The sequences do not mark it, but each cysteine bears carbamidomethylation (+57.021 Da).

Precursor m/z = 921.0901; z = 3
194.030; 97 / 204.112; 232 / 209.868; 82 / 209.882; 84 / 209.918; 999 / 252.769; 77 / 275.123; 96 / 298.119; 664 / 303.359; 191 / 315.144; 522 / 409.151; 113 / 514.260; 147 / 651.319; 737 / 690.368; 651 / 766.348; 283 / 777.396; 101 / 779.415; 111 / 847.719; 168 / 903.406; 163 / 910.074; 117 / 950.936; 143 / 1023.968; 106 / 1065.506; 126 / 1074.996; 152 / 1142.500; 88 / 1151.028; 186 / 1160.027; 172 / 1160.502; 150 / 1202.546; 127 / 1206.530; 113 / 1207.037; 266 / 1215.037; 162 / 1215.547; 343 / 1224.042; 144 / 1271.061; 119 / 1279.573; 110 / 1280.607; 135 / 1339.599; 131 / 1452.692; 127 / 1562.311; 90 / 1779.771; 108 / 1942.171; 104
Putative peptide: unassigned

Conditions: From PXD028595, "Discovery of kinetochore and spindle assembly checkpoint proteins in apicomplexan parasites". The sample is from Plasmodium berghei anka. Sample conditions: strain: ANKA; extract: immunoprecipitation (on-bead digest). Which instrument? Q Exactive HF.